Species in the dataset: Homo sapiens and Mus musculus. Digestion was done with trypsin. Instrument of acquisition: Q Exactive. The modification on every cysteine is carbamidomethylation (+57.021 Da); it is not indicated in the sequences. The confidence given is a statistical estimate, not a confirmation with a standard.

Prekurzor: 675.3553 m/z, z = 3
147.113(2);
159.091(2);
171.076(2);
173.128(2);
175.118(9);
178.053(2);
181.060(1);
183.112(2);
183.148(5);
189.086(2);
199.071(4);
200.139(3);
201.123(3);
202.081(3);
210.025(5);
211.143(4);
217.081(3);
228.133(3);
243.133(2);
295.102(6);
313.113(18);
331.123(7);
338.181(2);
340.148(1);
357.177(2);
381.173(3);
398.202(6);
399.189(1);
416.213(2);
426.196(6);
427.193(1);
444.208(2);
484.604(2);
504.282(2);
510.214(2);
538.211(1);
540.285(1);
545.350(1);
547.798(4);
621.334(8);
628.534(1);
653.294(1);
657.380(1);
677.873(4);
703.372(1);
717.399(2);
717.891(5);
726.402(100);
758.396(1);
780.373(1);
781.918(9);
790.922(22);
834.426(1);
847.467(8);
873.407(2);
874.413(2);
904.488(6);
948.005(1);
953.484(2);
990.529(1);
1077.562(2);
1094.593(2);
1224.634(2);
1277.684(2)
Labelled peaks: 175.118 -> y1 +R; 545.350 -> y4 +TLR; 504.282 -> y8++; 1094.593 -> y9 +S; 547.798 -> y9++; 621.334 -> y10++ +F; 677.873 -> y11++ +L; 726.402 -> y12++ +P; 790.922 -> y13++ +E; 847.467 -> y14++ +L; 904.488 -> y15++ +N; 948.005 -> y16++ +S; 217.081 -> b2 +ES; 331.123 -> b3 +N; 444.208 -> b4 +L; 990.529 -> y8-NH3; 1077.562 -> y9-NH3; 1224.634 -> y10-NH3; 717.399 -> y12-H2O++; 717.891 -> y12-NH3++; 781.918 -> y13-H2O++; 199.071 -> b2-H2O; 313.113 -> b3-H2O; 426.196 -> b4-H2O; 189.086 -> a2; 416.213 -> a4; 183.148 -> int(PL-CO); 200.139 -> int(NL-CO); 202.081 -> int(SN); 211.143 -> int(PL); 228.133 -> int(NL); 243.133 -> int(LE); 357.177 -> int(NLE)
Peptide candidates: {"ESNLEPLFSGYIETLRR": "99%"}
Precursor mass error: +3.3 ppm | Cleavages seen: 11 of 16 | Termini: one end was not made by the enzyme | Residues whose order the peaks leave open: G10-E13, T14-R16